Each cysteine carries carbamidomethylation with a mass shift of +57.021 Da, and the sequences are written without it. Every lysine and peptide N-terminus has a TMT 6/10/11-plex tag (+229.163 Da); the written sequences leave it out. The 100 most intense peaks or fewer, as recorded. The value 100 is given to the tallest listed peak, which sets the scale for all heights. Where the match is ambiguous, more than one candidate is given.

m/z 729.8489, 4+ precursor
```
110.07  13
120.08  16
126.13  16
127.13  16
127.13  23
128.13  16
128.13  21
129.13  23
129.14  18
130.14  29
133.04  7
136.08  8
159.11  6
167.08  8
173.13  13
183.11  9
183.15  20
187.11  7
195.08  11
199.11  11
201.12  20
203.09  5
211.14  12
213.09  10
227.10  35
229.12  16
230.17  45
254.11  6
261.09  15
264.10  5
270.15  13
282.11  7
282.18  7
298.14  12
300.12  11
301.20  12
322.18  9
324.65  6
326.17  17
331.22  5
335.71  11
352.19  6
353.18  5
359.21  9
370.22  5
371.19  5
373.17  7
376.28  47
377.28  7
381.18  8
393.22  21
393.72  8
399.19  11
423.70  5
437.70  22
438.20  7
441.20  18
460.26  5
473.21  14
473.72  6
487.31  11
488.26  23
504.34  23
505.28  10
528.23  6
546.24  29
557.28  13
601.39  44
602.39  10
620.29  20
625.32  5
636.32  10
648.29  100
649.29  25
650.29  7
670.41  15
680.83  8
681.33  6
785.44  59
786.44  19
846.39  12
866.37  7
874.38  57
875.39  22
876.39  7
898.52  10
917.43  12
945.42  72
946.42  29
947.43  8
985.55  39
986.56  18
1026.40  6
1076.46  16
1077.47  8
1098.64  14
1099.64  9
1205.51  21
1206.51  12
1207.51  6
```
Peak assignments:
126.13	reporter ion
127.13	reporter ion
127.13	reporter ion
128.13	reporter ion
128.13	reporter ion
129.13	reporter ion
129.14	reporter ion
130.14	reporter ion
133.04	imm C(cam)
159.11	internal SV-CO
173.13	internal IS-CO
183.11	internal IS-H2O
187.11	internal SV
199.11	internal PE-CO
201.12	internal IS
203.09	internal AM
227.10	internal PE
229.12	internal EV
230.17	intact tag
261.09	internal ME
298.14	internal PEA
301.20	y3 2+
331.22	a1
335.71	y4-H3PO4 2+
359.21	b1
376.28	y1
377.28	y1 isotope
393.22	y5-H3PO4 2+
393.72	y5-H3PO4 2+ isotope
460.26	a2
487.31	y2-NH3
488.26	b2
504.34	y2
601.39	y3
602.39	y3 isotope
620.29	a3
648.29	b3
649.29	b3 isotope
650.29	b3 2nd isotope
670.41	y4-H3PO4
785.44	y5-H3PO4
786.44	y5-H3PO4 isotope
846.39	a5
874.38	b5
875.39	b5 isotope
876.39	b5 2nd isotope
898.52	y6-H3PO4
917.43	a6
945.42	b6
946.42	b6 isotope
947.43	b6 2nd isotope
985.55	y7-H3PO4
986.56	y7-H3PO4 isotope
1076.46	b7
1077.47	b7 isotope
1098.64	y8-H3PO4
1099.64	y8-H3PO4 isotope
1205.51	b8
1206.51	b8 isotope
1207.51	b8 2nd isotope
Peptide matches:
1. EECPEAMEVETSVISIDS(ph)PQK (99%)
Modifications: phosphorylation on S18
Theoretical neutral mass: 2915.3587 Da
Precursor error: +2.7 ppm
Share of listed intensity explained: 75%
Backbone bonds with an ion: 10 of 20
From protein: TP53-binding protein 1 (Tp53bp1, P70399)
Precursor neutral mass: 2915.366 Da
Residues whose order the peaks leave open: P4-E5, V9-S18

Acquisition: The sample comes from Mus musculus. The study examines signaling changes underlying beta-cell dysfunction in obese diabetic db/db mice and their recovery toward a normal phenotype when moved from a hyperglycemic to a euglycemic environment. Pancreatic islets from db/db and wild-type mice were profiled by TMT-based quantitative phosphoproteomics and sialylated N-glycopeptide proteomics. The sample: strain: C57BL/6J; material: pancreatic islets.